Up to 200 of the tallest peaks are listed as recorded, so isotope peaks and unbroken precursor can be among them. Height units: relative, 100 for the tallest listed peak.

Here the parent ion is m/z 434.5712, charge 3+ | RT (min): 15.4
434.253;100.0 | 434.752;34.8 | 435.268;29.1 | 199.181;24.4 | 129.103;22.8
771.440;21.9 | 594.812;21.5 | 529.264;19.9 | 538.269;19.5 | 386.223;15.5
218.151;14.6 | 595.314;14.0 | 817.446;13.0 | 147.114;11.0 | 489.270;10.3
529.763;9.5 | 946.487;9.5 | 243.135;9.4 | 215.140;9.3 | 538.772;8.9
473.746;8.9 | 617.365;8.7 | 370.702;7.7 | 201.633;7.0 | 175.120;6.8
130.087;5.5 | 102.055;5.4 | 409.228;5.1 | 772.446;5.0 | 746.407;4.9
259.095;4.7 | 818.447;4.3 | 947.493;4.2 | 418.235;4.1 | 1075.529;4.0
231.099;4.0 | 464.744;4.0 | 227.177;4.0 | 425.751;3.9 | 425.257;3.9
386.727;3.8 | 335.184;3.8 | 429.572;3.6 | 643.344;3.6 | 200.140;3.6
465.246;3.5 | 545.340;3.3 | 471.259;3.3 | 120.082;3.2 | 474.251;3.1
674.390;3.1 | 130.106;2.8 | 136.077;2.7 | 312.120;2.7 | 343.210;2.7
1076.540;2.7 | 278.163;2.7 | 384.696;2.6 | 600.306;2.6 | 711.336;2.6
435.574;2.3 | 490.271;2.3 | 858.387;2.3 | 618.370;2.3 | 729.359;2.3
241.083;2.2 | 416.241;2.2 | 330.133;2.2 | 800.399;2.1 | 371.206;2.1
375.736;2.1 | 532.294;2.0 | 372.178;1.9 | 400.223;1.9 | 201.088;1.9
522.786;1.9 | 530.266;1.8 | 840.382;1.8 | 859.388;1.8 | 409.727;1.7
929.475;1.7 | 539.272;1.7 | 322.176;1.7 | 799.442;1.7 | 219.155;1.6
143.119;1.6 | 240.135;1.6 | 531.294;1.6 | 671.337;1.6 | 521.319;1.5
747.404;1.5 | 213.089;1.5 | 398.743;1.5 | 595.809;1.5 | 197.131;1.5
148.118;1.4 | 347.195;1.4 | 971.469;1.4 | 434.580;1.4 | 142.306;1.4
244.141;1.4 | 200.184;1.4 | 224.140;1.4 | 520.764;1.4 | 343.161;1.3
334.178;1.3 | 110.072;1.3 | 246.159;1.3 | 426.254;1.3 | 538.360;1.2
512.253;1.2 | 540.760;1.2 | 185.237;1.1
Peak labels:
147.114 y(1) +K
218.151 y(2) +A
347.195 y(3) +E
418.235 y(4) +A
489.270 y(5) +A
617.365 y(6) +K
746.407 y(7) +E
817.446 y(8) +A
409.228 y(8)^2
946.487 y(9) +E
473.746 y(9)^2
1075.529 y(10) +E
538.269 y(10)^2
594.812 y(11)^2 +I
227.177 b(2) +II
129.103 y(1)-H2O
130.087 y(1)-NH3
200.140 y(2)-H2O
400.223 y(4)-H2O
471.259 y(5)-H2O
799.442 y(8)-H2O
464.744 y(9)-H2O^2
529.264 y(10)-H2O^2
199.181 a(2)
201.088 internal EA
215.140 internal IE-CO
231.099 internal EE-CO
241.083 internal EE-H2O
243.135 internal IE
259.095 internal EE
312.120 internal EEA-H2O
330.133 internal EEA
343.161 internal AAEA
372.178 internal IEE
102.055 imm E
130.106 y(1)-H2O 13C
148.118 y(1) 13C
200.184 a(2) 13C
219.155 y(2) 13C
244.141 internal IE 13C
409.727 y(8)^2 13C
465.246 y(9)-H2O^2 13C
474.251 y(9)^2 13C
490.271 y(5) 13C
529.763 y(10)-H2O^2 13C
530.266 y(10)-H2O^2 13C2
538.772 y(10)^2 13C
539.272 y(10)^2 13C2
595.314 y(11)^2 13C
618.370 y(6) 13C
818.447 y(8) 13C
947.493 y(9) 13C
1076.540 y(10) 13C
Best hit: IIEEAEKAAEAK
How sure: almost certain, 99%
Elemental formula: C56H96N14O21
Error: +3.3 ppm
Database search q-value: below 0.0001
Source protein: Ribonuclease Y (rny, A0A1M6B8V6)
Neutral mass: 1300.692 Da
Order not shown by the fragments: none

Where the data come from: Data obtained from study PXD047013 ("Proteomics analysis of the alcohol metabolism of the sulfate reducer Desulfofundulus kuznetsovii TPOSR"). The sample was sourced from Desulfofundulus sp. TPOSR. Sample details: strain: TPOSR (DSM 110707); genome: GCF_011393055.1; material: cells; treatment: lactate (20 mM) as electron donor; time: mid-exponential phase. Protein digestion was performed with trypsin. Fragmentation: HCD; instrument: Orbitrap Exploris 480.